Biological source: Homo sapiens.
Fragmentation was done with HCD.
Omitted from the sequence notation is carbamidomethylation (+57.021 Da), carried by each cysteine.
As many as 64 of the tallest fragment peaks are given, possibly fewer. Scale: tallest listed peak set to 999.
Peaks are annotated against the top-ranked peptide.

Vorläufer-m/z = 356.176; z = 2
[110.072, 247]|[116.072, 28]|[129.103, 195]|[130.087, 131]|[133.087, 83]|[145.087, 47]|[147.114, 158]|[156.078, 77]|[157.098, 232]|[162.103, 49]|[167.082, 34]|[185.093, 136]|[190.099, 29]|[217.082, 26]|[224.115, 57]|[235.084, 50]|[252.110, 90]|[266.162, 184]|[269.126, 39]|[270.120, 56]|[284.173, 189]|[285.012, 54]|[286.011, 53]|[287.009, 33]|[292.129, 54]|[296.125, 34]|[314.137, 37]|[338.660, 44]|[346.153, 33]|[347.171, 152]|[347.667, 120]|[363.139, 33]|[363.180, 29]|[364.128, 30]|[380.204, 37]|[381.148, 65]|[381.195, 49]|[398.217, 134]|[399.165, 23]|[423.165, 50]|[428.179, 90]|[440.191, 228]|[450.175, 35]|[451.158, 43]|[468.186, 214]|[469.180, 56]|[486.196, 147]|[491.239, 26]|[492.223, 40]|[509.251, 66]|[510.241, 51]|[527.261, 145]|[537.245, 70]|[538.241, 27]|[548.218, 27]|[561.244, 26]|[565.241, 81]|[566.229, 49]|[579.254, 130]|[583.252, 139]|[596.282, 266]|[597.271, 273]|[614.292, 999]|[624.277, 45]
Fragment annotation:
147.114,y1 +K
284.173,y2 +H
398.217,y3 +N
527.261,y4 +E
614.292,y5 +S
185.093,b2 +PS
314.137,b3 +E
428.179,b4 +N
565.241,b5 +H
129.103,y1-H2O
130.087,y1-NH3
266.162,y2-H2O
380.204,y3-H2O
509.251,y4-H2O
596.282,y5-H2O
597.271,y5-NH3
167.082,b2-H2O
296.125,b3-H2O
548.218,b5-NH3
157.098,a2
537.245,a5
347.171,parent-H2O^2
347.667,parent-NH3^2
217.082,internal SE
224.115,internal NH-CO
252.110,internal NH
468.186,internal SENH
110.072,imm H
Likeliest peptide: PSENHK
Confidence: very strong, 98%
Modifications: none; Molecular formula: C29H46N10O11; Calculated monoisotopic mass: 710.3348 Da; Source protein: Mitochondrial import receptor subunit TOM34 (TOMM34, Q15785)